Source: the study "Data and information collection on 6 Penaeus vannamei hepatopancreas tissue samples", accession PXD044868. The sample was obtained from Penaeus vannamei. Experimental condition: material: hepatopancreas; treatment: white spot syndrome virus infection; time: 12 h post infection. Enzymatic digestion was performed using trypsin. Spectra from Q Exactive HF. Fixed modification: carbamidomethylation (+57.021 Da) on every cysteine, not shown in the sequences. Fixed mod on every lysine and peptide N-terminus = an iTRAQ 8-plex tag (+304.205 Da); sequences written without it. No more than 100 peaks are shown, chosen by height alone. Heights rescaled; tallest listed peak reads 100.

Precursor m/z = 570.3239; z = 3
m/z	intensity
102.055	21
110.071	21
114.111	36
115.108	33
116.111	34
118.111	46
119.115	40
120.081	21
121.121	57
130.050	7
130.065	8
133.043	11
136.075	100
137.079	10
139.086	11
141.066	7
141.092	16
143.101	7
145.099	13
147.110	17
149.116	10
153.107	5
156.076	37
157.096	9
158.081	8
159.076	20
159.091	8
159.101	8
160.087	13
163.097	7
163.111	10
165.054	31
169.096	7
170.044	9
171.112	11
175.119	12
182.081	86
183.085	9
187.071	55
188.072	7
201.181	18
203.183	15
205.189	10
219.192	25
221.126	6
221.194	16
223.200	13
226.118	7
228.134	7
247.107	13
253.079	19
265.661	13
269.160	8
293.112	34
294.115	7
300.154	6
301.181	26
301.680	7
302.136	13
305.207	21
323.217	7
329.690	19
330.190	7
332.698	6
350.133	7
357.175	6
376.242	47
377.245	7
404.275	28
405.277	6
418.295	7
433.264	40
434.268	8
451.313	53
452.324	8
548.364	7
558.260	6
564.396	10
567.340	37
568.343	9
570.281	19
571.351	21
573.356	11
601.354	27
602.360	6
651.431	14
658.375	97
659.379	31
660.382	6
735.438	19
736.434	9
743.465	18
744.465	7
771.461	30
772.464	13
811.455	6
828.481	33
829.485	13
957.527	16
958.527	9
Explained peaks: 451.313 y1 +K, 564.396 y2 +I, 651.431 y3 +S, 811.455 y4 +C, 404.275 b1 +V, 567.340 b2 +Y, 735.438 b4 +PA, 133.043 immonium C(cam), 136.075 immonium Y, 305.207 whole tag, 114.111 reporter, 115.108 reporter, 116.111 reporter, 118.111 reporter, 119.115 reporter, 121.121 reporter, 137.079 immonium Y iso1, 405.277 b1 iso1, 568.343 b2 iso1
Top hit: VYPAYCSIK
Conf.: high
Theoretical neutral mass: 1707.9479 Da
Intensity explained: 30%
Bond coverage: 7 of 8
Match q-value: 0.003
Precursor neutral mass: 1707.950 Da
Cleavage: one end was not made by the enzyme
Order not fixed by the main ion series: P3-A4